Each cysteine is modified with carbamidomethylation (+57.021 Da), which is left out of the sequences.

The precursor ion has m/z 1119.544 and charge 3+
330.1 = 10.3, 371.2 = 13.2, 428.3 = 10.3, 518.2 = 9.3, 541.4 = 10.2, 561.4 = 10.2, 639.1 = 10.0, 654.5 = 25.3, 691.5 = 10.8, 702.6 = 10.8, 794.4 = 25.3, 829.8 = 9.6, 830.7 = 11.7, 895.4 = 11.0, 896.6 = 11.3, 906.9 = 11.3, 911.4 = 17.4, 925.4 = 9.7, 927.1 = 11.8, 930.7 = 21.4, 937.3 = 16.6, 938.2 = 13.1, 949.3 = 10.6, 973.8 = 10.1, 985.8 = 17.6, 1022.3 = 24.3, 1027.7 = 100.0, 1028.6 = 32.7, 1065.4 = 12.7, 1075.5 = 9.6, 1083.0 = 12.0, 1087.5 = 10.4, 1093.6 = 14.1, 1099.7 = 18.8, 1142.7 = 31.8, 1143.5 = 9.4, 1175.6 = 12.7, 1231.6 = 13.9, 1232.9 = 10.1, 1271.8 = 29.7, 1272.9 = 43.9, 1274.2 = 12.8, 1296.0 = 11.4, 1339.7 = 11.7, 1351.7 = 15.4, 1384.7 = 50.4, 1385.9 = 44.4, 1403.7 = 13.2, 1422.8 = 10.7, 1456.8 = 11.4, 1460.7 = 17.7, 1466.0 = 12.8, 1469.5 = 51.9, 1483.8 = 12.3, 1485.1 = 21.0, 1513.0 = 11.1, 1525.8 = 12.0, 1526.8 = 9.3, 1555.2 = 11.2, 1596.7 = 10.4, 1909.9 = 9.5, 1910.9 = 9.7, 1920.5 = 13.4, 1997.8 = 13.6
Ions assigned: 1027.7 y9, 1384.7 y12, 1385.9 y12 isotope, 1142.7 y10, 1271.8 y11, 654.5 y6, 930.7 y8, 1483.8 y13, 1525.8 b13-NH3, 1296.0 b22++, 428.3 y4, 541.4 y5, 1526.8 b13-NH3 isotope
Leading candidate: GYLSPYM[Oxidation]VTDQDRMEAVIEDPYILIHSGK
Probability: 0.50
Other candidates: GYLSPYMVTDQDRM[Oxidation]EAVIEDPYILIHSGK (0.45)
Neutral mass: 3355.610 Da

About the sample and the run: Taxon: Cutibacterium granulosum DSM 20700. enzyme=trypsin. Acquired on Orbitrap Fusion Lumos with CID. Expect fragment mass errors of up to 0.5 m/z.